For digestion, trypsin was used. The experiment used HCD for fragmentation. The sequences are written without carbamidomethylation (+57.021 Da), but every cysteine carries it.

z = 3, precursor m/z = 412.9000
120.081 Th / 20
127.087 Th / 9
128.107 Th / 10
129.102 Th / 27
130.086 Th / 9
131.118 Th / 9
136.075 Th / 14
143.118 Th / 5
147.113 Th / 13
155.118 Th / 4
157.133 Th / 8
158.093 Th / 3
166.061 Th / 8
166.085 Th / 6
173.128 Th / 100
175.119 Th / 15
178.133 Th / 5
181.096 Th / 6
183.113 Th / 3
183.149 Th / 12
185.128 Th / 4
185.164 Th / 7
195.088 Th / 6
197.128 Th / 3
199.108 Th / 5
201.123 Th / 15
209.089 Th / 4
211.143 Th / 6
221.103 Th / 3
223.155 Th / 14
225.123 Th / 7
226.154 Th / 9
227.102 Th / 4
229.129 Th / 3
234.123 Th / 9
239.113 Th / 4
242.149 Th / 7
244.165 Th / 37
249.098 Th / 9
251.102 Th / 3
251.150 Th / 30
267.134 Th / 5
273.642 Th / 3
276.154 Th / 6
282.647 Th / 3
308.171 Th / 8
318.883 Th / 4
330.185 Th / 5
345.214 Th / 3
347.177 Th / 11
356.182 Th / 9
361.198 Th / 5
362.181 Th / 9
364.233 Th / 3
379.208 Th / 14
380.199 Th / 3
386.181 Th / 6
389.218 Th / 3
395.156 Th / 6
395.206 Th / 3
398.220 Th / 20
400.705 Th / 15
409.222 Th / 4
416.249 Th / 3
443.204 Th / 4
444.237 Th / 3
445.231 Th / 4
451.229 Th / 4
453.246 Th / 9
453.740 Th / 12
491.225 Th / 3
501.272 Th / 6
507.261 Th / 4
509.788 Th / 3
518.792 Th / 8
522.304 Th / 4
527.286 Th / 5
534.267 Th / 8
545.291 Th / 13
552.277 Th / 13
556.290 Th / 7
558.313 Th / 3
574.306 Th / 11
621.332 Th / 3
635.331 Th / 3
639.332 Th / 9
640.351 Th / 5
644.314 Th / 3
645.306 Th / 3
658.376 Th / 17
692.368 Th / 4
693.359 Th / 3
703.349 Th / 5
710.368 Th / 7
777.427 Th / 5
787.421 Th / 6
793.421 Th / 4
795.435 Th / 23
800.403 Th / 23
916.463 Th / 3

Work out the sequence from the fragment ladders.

The neutral mass of the precursor (m/z 412.9000, 3+) is 1235.678 Da.

y-ion series, C-terminus onward, starting at 19.018 (water plus a proton):
y1 147.113: +128.095 = K
y2 244.165: +97.052 = P
y3 345.214: +101.049 = T
y4 416.249: +71.035 = A
y5 545.291: +129.042 = E
y6 658.376: +113.085 = L/I
y7 795.435: +137.059 = H
How far from the last y ion to MH+? 441.25 = a stretch of undetermined residues

Sequence with mass gaps: (441.25 Da)HLEATPK. Each L may be isoleucine.

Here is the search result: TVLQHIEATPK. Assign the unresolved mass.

441.25: TVLQ, 441.259 by calculation
Peptide mass: 1235.687 Da (calculated).

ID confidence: confident, 99%
Peaks accounted for:
y1-H2O	129.10
y1-NH3	130.09
y1	147.11
a2	173.13
b2-H2O	183.11
b2	201.12
y2-H2O	226.15
y2	244.17
y3	345.21
int LQH	379.21
y7-H2O++	389.22
y7++	398.22
y4	416.25
int HIEA	451.23
y8-H2O++	453.25
y8-NH3++	453.74
y9-H2O++	509.79
y9++	518.79
y5-H2O	527.29
y5	545.29
y6	658.38
y7-H2O	777.43
y7	795.44